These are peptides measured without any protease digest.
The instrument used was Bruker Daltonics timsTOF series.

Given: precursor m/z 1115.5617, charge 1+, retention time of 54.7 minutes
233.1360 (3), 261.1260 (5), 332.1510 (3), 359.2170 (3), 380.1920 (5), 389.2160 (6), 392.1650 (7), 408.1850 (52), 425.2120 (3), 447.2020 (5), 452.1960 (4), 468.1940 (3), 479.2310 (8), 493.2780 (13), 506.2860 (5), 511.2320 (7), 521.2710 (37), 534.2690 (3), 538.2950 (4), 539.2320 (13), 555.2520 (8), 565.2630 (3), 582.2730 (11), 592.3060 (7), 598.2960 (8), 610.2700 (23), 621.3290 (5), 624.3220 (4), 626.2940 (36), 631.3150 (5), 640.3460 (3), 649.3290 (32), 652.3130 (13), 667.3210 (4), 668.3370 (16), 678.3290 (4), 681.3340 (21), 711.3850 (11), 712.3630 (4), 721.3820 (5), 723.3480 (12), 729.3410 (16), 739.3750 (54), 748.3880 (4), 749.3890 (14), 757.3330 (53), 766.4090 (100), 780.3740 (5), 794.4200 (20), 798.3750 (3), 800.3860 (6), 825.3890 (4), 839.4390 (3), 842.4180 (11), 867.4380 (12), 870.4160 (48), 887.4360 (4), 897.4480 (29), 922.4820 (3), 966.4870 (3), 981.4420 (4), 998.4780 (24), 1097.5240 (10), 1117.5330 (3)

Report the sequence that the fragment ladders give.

Precursor record: m/z 1115.5617 | charge 1+ | neutral mass 1114.554 Da.

y series from the C-terminal end, starting value H2O + H+ (19.018):
y? 506.2860: +487.2682 = a gap of unknown composition
y? 766.4090: +260.1230 = perhaps L/I + M(+15.99), or P + Y (order unknown)
y? 897.4480: +131.0390 = M
How far from the last y ion to MH+? 218.11 = perhaps A + F (order unknown)

Reading from the N-terminal end, the b series starts at a proton (1.007):
b? 447.2020: +446.1947 = a gap of unknown composition
b? 610.2700: +163.0680 = Y
b? 757.3330: +147.0630 = F
b? 870.4160: +113.0830 = L/I
b? 998.4780: +128.0620 = Q
Spacing between the final b ion and MH+ minus water: 99.07 = V

Between the cleavages of b 447.2020 and y 766.4090, by the precursor mass: 97.04 = P

That gives <218.11>MPYFLQV; these steps do not settle the rest. Mass does not tell L from I, so L stands for either.

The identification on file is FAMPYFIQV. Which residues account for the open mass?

FA weighs 218.106, for the gap of 218.11.
Calculated mass 1114.552 Da; observed 1114.554 Da.

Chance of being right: 99%
Interpreted peaks: 389.2160 internal FIQ, 392.1650 internal MPY, 408.1850 internal PYF, 447.2020 b4, 506.2860 y4, 521.2710 internal PYFI, 539.2320 internal MPYF, 582.2730 a5, 610.2700 b5, 649.3290 internal PYFIQ, 729.3410 a6, 749.3890 y6-17, 757.3330 b6, 766.4090 y6, 842.4180 a7, 870.4160 b7, 897.4480 y7, 981.4420 b8-17, 998.4780 b8, 1097.5240 prec-18